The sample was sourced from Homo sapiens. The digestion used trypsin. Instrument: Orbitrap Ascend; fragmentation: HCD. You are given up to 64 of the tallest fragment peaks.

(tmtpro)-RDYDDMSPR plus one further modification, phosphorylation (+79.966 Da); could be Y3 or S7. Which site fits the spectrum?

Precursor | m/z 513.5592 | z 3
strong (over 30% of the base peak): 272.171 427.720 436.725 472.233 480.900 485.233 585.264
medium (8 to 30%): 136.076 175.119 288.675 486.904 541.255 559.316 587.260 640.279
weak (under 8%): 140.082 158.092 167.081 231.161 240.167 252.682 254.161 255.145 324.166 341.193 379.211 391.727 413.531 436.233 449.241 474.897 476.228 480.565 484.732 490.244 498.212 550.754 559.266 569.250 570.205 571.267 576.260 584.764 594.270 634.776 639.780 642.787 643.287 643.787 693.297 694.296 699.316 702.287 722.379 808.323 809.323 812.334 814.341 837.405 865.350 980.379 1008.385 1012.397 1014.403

Agreement with b4^2+ at 427.720, b5^2+ at 485.233 and b6^2+ at 550.754 is found for S7 but not for Y3. Modified at S7: (tmtpro)-RDYDDMS(ph)PR.

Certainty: confident
Assigned peaks:
  175.119 y1
  272.171 y2
  570.205 y4
  231.161 b1^2+
  288.675 b2^2+
  427.720 b4^2+
  485.233 b5^2+
  550.754 b6^2+
  158.092 y1-NH3
  254.161 y2-H2O
  255.145 y2-NH3
  341.193 y3-H3PO4
  472.233 y4-H3PO4
  587.260 y5-H3PO4
  702.287 y6-H3PO4
  865.350 y7-H3PO4
  980.379 y8-H3PO4
  559.316 b2-NH3
  722.379 b3-NH3
  837.405 b4-NH3
  476.228 b5-H2O^2+
  585.264 b7-H3PO4^2+
  480.900 parent-H3PO4^3+
  136.076 Imm-Y